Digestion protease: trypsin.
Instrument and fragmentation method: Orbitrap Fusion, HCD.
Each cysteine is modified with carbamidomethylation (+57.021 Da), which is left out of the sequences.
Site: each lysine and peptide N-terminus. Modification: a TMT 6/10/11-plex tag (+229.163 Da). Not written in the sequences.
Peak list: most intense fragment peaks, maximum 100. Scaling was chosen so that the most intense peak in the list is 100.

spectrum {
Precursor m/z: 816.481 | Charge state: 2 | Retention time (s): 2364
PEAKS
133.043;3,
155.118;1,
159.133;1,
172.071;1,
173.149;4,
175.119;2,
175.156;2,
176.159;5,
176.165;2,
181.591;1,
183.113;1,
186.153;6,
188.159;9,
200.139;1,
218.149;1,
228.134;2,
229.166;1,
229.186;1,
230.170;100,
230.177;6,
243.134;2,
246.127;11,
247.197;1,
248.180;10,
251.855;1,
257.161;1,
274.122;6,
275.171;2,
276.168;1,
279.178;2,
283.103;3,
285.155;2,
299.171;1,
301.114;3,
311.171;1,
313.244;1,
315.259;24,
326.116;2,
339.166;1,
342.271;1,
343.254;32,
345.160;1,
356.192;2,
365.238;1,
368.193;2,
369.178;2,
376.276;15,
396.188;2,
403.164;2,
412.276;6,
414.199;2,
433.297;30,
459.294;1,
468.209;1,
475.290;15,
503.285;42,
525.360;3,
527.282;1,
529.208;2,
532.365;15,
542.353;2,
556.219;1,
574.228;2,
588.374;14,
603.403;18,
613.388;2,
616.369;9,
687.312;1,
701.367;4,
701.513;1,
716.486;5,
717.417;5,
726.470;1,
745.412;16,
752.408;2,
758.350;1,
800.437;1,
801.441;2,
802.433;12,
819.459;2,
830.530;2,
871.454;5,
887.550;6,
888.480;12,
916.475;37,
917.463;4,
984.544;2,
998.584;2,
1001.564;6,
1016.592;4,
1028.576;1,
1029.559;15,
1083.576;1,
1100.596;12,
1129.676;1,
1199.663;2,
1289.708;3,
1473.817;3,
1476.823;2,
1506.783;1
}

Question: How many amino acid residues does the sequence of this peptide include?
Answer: Residue count: 11.

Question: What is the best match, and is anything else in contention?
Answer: LCIEGNIAVGK
ID confidence: 0.99

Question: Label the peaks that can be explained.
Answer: imm. C(cam) 133.043 | internal GN 172.071 | internal NI-CO 200.139 | internal NI 228.134 | tag ion 230.170 | internal IE 243.134 | internal CI-CO 246.127 | internal CI 274.122 | internal EGN-H2O 283.103 | internal GNI 285.155 | internal NIA 299.171 | internal EGN 301.114 | a1 315.259 | b1 343.254 | internal GNIA 356.192 | y1 376.276 | internal CIE 403.164 | internal IEGN 414.199 | y2 433.297 | a2 475.290 | b2 503.285 | y3 532.365 | a3 588.374 | y4 603.403 | b3 616.369 | y5 716.486 | a4 717.417 | b4 745.412 | b5 802.433 | y6 830.530 | y7 887.550 | a6 888.480 | b6 916.475 | y8-H2O 998.584 | a7 1001.564 | y8 1016.592 | b7 1029.559 | b8-NH3 1083.576 | b8 1100.596 | y9 1129.676 | b9 1199.663 | y10 1289.708

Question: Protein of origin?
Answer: Deoxyguanosine kinase (Dguok, D3ZDE4), residues 41 to 51; the same sequence is also encoded elsewhere (other genes: 1).